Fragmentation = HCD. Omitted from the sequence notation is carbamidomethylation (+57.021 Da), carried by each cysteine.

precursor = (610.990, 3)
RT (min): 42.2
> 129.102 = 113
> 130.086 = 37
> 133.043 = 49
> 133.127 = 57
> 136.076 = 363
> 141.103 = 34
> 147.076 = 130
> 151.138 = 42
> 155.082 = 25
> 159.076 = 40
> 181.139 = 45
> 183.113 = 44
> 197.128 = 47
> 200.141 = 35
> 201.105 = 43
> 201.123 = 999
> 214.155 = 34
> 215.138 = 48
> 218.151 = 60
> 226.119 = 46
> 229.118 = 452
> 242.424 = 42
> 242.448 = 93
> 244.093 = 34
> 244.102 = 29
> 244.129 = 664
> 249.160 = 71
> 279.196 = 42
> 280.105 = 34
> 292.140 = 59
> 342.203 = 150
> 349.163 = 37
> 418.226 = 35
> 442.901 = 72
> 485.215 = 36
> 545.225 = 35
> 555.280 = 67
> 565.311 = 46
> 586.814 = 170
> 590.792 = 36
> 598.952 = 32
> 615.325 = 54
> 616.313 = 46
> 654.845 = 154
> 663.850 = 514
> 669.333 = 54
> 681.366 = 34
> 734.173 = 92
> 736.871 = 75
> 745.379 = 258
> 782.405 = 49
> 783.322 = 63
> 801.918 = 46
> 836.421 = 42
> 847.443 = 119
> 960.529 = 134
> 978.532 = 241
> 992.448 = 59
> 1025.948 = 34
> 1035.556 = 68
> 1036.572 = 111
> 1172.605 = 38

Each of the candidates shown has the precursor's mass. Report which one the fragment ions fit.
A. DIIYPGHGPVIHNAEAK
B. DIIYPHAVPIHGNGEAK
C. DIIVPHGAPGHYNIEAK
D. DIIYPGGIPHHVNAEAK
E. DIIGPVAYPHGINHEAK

Candidate A. The matched b and y ions number 14 for A, 7 for B, 5 for C, 10 for D and 5 for E.

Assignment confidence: near certain, 99%
Fragment assignments: 218.151 y2; 418.226 y4; 669.333 y6; 782.405 y7; 978.532 y9; 1035.556 y10; 1172.605 y11; 586.814 y11^2; 615.325 y12^2; 663.850 y13^2; 745.379 y14^2; 801.918 y15^2; 229.118 b2; 342.203 b3; 129.102 y1-H2O; 130.086 y1-NH3; 200.141 y2-H2O; 201.105 y4-NH3^2; 960.529 y9-H2O; 654.845 y13-H2O^2; 736.871 y14-NH3^2; 201.123 a2; 155.082 internal PG; 197.128 internal PV; 292.140 internal PGH; 349.163 internal PGHG; 136.076 imm Y